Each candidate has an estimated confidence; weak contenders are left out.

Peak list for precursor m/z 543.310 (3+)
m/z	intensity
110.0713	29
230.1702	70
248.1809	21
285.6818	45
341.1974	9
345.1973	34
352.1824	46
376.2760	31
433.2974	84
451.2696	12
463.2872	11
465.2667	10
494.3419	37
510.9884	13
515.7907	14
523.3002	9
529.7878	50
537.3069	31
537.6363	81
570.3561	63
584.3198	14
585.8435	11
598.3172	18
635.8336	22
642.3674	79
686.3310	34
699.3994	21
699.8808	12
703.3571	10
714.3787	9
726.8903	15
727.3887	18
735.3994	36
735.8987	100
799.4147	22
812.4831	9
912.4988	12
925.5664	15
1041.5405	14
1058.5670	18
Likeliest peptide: (tmt)-DSRDLLEHGK(tmt) (confidence 99%)
PTMs: a TMT 6/10/11-plex tag on the N-terminus and a TMT 6/10/11-plex tag on K10; Calculated monoisotopic mass: 1626.9095 Da; Intensity explained: 71%; Protein: Junctional sarcoplasmic reticulum protein 1 (Jsrp1, Q3MI48); Taxon: Mus musculus; Measured neutral mass: 1626.908 Da
Assignments: imm H = 110.0713 | cleaved tag = 230.1702 | y3^2 = 285.6818 | y4-H2O^2 = 341.1974 | b1 = 345.1973 | b4^2 = 352.1824 | y1 = 376.2760 | y2 = 433.2974 | y6^2 = 463.2872 | b6^2 = 465.2667 | b7^2 = 529.7878 | p-H2O^3 = 537.3069 | p-NH3^3 = 537.6363 | y3 = 570.3561 | b8^2 = 598.3172 | y9^2 = 642.3674 | b4-NH3 = 686.3310 | y4 = 699.3994 | b4 = 703.3571 | b5-NH3 = 799.4147 | y5 = 812.4831 | b6-NH3 = 912.4988 | y6 = 925.5664 | b7-NH3 = 1041.5405 | b7 = 1058.5670

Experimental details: Sampled organism(s): Mus musculus. Sample details: strain: C57BL/6J; material: quadriceps muscle; extract: TiO2 phosphopeptide enrichment (acetyl-lysine flow-through); sex: male; mixed groups: young, aged, aged + Corylin, pooled reference. Digest: trypsin. The data come from Orbitrap Fusion Lumos.